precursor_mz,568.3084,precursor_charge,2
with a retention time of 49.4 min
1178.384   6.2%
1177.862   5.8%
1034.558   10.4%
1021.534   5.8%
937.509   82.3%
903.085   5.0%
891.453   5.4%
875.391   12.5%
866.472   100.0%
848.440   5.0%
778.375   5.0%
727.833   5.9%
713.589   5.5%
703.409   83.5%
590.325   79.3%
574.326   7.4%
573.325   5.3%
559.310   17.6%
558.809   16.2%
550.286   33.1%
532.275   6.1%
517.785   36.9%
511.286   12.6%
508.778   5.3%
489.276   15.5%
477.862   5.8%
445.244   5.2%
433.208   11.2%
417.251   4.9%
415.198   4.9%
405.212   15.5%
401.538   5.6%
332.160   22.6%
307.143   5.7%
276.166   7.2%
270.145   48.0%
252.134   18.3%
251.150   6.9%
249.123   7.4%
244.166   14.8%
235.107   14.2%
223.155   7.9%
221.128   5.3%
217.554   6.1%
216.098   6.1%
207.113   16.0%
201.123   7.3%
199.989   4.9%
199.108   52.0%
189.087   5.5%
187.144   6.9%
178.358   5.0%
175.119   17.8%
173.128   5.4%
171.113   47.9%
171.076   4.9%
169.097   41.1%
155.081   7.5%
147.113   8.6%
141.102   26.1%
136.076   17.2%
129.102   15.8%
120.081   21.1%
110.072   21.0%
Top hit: TPAYLTNVTR, firm
Mods: none; Elemental formula: C50H82N14O16; Calculated monoisotopic mass: 1134.6033 Da; Precursor mass error: -0.9 ppm; Explained intensity: 71%; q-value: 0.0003; From protein: SGNH hydrolase-type esterase domain (A0A0F7SFB7); Taxon: Phaffia rhodozyma
Fragment ions:
y(1): 175.119
y(2): 276.166
y(4): 489.276
y(5): 590.325
y(6): 703.409
y(7): 866.472
y(8): 937.509
y(9): 1034.558
y(9)²⁺: 517.785
b(2): 199.108
b(3): 270.145
b(4): 433.208
y(9)-H2O²⁺: 508.778
b(3)-H2O: 252.134
b(4)-H2O: 415.198
a(2): 171.113
a(4): 405.212
int. PA-CO: 141.102
int. PA: 169.097
int. VT-CO: 173.128
int. VT: 201.123
int. AY-CO: 207.113
int. TN: 216.098
int. AY: 235.107
int. PAY: 332.160
int. PAYL: 445.244
imm(Y): 136.076

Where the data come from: This one is from Phaffia rhodozyma. Recorded for this sample: strain: CBS 6938; material: cells; time: 12 h culture; extract: K-ε-GG ubiquitin remnant peptide enrichment. Proteins were proteolysed with trypsin. Recorded with HCD fragmentation (instrument: Q Exactive HF-X).